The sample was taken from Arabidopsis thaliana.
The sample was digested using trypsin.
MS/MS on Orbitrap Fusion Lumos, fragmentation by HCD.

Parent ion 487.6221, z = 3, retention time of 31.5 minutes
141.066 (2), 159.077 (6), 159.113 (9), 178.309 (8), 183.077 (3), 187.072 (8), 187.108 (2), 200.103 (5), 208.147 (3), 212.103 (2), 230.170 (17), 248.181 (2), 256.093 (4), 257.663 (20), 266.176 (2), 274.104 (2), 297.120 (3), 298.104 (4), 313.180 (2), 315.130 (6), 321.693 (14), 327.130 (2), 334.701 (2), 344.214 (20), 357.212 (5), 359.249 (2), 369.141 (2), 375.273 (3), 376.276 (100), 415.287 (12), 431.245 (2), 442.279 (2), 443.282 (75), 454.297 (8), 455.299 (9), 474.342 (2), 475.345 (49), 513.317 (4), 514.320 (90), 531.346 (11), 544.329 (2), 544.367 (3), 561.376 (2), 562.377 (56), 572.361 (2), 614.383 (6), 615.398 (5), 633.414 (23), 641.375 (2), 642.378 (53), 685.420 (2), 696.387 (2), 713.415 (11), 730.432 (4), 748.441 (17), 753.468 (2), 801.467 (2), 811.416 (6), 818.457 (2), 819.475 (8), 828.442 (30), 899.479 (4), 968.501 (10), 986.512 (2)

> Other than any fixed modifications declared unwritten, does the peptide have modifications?
Yes, this peptide has a TMT 6/10/11-plex tag on the N-terminus and a TMT 6/10/11-plex tag on K10.

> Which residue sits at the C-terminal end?
The residue is lysine (K).

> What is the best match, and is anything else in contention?
(tmt)-NVAQADASVK(tmt) [secure, 99%]

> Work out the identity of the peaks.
{"376.276": "y1", "475.345": "y2", "562.377": "y3", "633.414": "y4", "748.441": "y5", "819.475": "y6", "344.214": "b1", "443.282": "b2", "514.320": "b3", "642.378": "b4", "713.415": "b5", "828.442": "b6", "899.479": "b7", "986.512": "b8", "359.249": "y1-NH3", "544.367": "y3-H2O", "615.398": "y4-H2O", "730.432": "y5-H2O", "801.467": "y6-H2O", "696.387": "b5-NH3", "811.416": "b6-NH3", "968.501": "b8-H2O", "415.287": "a2", "614.383": "a4", "685.420": "a5", "141.066": "int AS-H2O", "159.077": "int AS", "159.113": "int SV-CO", "187.072": "int AD", "187.108": "int SV", "200.103": "int AQ", "256.093": "int DAS-H2O", "274.104": "int DAS", "315.130": "int QAD", "230.170": "whole tag"}

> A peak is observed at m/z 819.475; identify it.
The peak at m/z 819.475 is assigned to y6, which represents the last 6 residues (ADASVK), charge 1+.

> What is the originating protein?
D-3-phosphoglycerate dehydrogenase 1, chloroplastic (PGDH1, O49485), residues 175 to 184.

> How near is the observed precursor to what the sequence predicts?
Calculation gives m/z 487.6206, hence an error of +3.0 ppm.